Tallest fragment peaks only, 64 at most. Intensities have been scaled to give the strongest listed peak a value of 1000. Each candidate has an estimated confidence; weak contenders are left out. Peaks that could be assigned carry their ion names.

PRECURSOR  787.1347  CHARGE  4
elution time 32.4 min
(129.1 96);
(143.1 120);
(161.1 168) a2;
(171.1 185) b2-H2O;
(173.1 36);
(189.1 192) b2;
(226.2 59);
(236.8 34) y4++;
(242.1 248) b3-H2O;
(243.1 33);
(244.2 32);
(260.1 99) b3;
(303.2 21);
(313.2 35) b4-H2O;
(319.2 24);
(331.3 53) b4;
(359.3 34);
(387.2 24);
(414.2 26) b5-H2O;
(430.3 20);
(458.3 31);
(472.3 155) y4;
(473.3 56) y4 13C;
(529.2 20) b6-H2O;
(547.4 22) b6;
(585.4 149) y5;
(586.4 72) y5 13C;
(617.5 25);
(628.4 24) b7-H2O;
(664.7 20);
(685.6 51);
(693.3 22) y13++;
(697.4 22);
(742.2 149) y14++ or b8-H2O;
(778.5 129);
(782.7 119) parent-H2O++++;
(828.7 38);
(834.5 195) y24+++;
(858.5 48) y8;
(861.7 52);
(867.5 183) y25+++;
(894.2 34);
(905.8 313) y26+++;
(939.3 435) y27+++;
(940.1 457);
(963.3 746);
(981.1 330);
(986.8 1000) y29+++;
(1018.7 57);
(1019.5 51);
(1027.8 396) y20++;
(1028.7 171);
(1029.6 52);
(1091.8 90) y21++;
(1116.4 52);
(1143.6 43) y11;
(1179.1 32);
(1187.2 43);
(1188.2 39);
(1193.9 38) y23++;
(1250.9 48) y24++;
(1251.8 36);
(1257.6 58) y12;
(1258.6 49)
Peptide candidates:
1. STAATDVNGFKPSGSENPKNNGNSADLPLSR: 99%
Molecular formula: C130H209N41O50
Calculated mass: 3144.5072 Da
Precursor error: +0.8 ppm
Matched intensity: 61%
Cleavages seen: 15 of 30
Protein: OTU domain-containing protein 4 (Otud4, B2RRE7)
Residues: 213-243
Observed mass: 3144.510 Da
Residues the ladder does not order: S1-T2, G9-F10, P12-P18, N21-N23, S24-D26, P28-R31

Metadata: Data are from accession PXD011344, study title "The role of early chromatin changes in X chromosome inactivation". Sample: Mus musculus. Recorded for this sample: strain: TX1072 female embryonic stem cell line or derived clone; material: embryonic stem cell nuclear extract; extract: anti-FLAG immunoprecipitation, on-bead digest. Digestion: trypsin. Instrument: Orbitrap Fusion; fragmentation: HCD. Low-resolution MS/MS; allow 0.5 m/z on fragment masses.